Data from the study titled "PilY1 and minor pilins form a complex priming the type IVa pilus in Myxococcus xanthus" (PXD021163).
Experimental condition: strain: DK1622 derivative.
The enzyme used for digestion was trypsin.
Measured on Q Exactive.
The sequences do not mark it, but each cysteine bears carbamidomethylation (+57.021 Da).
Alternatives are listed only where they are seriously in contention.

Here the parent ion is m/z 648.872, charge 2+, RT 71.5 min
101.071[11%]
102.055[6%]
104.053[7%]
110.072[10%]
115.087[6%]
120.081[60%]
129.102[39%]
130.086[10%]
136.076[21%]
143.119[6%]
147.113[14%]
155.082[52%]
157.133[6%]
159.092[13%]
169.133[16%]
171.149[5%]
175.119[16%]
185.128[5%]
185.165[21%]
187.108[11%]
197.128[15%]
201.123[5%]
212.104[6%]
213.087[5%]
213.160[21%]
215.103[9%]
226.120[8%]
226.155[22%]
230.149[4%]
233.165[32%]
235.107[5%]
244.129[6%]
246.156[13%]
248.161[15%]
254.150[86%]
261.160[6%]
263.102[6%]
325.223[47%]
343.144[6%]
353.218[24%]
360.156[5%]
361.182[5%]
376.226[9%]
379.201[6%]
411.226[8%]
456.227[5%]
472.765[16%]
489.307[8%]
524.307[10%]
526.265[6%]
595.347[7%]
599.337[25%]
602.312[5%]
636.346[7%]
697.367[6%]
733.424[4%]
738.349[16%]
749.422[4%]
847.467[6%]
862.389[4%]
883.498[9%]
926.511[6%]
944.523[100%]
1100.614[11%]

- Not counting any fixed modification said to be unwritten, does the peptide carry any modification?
  None to report.

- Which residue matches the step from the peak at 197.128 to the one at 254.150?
  Subtraction gives 57.022, which matches the residue mass of glycine (G) (57.021).

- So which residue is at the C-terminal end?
  K = lysine.

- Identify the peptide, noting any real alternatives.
  VPGVPNMLLGATK (0.99)

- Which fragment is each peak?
  - 104.053: imm M
- 129.102: y1-H2O
- 130.086: y1-NH3
- 147.113: y1
- 155.082: int(PG)
- 169.133: a2
- 197.128: b2
- 212.104: int(PN)
- 226.155: a3
- 230.149: y2-H2O
- 248.161: y2
- 254.150: b3
- 325.223: a4
- 343.144: int(PNM)
- 353.218: b4
- 456.227: int(PNML)
- 472.765: y9++
- 489.307: y5
- 599.337: y12++
- 733.424: y7
- 847.467: y8
- 926.511: y9-H2O
- 944.523: y9
- 1100.614: y11

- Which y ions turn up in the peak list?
  y1, y2, y5, y7, y8, y9, y11 and y12.

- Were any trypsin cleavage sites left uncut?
  Zero.